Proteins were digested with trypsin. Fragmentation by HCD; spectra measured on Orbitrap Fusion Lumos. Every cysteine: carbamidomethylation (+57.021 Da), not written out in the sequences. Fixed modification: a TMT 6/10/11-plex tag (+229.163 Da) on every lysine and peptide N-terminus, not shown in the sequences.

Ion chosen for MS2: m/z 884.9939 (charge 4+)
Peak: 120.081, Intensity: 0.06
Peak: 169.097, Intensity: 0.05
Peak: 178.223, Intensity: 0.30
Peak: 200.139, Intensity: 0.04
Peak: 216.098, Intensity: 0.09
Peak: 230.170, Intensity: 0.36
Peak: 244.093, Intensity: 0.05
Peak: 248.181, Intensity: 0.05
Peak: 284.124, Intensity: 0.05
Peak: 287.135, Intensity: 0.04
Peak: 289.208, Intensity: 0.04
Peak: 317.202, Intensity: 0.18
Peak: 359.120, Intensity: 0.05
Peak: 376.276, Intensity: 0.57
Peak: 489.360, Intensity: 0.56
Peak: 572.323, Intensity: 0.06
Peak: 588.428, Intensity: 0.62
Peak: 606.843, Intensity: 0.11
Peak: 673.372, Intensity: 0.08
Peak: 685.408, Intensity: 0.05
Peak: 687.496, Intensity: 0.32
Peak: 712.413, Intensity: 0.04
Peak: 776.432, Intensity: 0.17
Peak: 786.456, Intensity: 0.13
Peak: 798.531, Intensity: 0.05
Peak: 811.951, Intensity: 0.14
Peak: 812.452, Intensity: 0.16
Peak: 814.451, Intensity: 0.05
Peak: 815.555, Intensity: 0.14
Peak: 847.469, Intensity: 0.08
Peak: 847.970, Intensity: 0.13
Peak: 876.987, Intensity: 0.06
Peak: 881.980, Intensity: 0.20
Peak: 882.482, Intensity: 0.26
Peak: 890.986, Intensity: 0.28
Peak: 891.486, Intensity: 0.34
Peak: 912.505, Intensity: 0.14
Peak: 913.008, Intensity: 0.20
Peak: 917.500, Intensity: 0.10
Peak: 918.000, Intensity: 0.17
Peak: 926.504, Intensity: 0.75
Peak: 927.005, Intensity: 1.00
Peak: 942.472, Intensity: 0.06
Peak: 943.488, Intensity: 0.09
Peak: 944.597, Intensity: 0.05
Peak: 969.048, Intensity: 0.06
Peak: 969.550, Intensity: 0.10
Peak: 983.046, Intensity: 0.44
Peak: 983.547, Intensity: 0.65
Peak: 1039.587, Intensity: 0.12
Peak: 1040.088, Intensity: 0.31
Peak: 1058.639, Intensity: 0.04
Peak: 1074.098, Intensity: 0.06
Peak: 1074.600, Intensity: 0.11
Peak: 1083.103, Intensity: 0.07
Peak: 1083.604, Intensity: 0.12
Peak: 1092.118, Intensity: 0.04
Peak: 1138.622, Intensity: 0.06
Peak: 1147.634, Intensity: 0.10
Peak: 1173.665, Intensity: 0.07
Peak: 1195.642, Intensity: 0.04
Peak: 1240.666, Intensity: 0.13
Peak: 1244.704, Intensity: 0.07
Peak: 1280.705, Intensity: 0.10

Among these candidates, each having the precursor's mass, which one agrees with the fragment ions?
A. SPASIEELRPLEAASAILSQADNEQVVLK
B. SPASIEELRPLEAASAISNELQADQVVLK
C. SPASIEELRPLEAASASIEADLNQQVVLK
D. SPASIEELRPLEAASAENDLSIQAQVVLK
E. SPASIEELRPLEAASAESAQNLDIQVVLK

SPASIEELRPLEAASAILSQADNEQVVLK, candidate A.

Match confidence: very high, 99%
Assignments:
b16 2+ M+1: 927.005
b16 2+: 926.504
b17 2+ M+1: 983.547
y3: 588.428
y1: 376.276
y2: 489.360
b17 2+: 983.046
whole tag: 230.170
b15 2+ M+1: 891.486
y4: 687.496
b15 2+: 890.986
b15-H2O 2+ M+1: 882.482
b15-H2O 2+: 881.980
b1: 317.202
b12 2+: 776.432
b16-H2O 2+ M+1: 918.000
b13 2+ M+1: 812.452
y5: 815.555
b13 2+: 811.951
a6: 786.456
b14 2+ M+1: 847.970
b18 2+: 1039.587
b19 2+ M+1: 1083.604
b19-NH3 2+: 1074.600
b9 2+: 606.843
b16-H2O 2+: 917.500
int SQ: 216.098
b7: 943.488
b14 2+: 847.469
y8: 1173.665
b19 2+: 1083.103
y9: 1244.704
b19-H2O 2+: 1074.098
b20-NH3 2+: 1138.622
b4: 572.323
y5-NH3: 798.531
int NE: 244.093
b5: 685.408
b6: 814.451
y6: 944.597
int DNE: 359.120
int PA: 169.097
y7: 1058.639
b9-NH3: 1195.642
a1: 289.208
int SQA: 287.135